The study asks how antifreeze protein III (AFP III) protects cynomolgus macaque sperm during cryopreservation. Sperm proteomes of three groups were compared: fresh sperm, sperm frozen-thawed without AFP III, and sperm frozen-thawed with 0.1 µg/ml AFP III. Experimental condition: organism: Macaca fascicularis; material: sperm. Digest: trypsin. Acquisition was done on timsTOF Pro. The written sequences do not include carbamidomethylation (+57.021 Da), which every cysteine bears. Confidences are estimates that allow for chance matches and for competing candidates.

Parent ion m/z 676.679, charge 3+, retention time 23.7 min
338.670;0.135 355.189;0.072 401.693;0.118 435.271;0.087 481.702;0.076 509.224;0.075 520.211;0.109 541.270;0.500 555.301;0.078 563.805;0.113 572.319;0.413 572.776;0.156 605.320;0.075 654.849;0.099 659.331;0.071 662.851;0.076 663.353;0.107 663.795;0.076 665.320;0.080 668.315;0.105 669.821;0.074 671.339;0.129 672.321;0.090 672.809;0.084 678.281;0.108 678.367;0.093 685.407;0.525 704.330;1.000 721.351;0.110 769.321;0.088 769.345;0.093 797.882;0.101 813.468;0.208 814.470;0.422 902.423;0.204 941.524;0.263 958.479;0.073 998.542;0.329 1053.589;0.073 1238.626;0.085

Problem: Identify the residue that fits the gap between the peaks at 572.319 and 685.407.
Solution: A residue mass of 113.084, that of leucine or isoleucine (L/I), matches the observed gap of 113.088.

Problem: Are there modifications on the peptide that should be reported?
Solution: None to report.

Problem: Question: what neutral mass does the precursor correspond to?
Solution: Taking the proton mass 1.00728 off the m/z and then multiplying by 3 gives 2027.015 Da.

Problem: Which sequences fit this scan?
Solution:
#1 ARPTDYPTQGQQLHFIR (0.99)

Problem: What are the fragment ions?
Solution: y3 (435.27), y4 (572.32), y5 (685.41), y6 (813.47), y7 (941.52), y8 (998.54), y9 2+ (563.81), y11 2+ (662.85), b5 (541.27), b6 (704.33), b8 (902.42), b12 2+ (672.32), y4-NH3 (555.30), y10-H2O 2+ (605.32), b12-NH3 2+ (663.80), y11 2+ iso1 (663.35)

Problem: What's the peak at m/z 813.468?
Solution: The m/z 813.468 peak is y6, meaning the last 6 residues (QLHFIR), charge 1+.

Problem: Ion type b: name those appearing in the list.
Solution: b5, b6, b8 and b12.